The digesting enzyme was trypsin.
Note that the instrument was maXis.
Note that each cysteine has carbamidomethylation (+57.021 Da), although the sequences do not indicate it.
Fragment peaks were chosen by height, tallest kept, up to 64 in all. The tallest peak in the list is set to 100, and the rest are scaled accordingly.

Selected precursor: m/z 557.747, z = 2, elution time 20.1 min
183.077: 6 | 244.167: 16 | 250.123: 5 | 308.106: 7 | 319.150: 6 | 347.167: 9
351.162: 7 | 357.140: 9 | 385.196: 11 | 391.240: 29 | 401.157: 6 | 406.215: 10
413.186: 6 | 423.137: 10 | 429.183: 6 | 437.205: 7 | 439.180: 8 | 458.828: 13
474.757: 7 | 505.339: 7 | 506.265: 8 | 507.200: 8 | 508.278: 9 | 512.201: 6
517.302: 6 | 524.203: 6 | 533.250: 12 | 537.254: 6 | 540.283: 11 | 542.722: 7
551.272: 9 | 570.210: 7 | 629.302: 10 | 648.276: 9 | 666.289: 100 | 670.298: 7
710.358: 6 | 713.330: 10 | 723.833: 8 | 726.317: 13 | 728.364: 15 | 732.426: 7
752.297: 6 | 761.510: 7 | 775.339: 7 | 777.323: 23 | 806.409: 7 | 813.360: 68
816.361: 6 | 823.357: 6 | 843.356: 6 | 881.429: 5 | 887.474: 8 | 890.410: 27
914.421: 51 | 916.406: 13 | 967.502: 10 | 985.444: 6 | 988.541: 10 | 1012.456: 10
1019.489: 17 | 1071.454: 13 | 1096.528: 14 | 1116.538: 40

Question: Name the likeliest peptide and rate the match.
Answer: EATFCDFPK (near certain, 99%)

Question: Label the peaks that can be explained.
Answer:
183.077 b2-H2O
244.167 y2
391.240 y3
423.137 int FCD
506.265 y4
648.276 y5-H2O
666.289 y5
813.360 y6
914.421 y7
985.444 y8

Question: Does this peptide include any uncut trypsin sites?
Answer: Count: 0.

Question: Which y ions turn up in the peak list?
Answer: y2, y3, y4, y5, y6, y7 and y8.

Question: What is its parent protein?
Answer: Complement factor H-related protein 1 (CFHR1, Q03591), residues 19 to 27.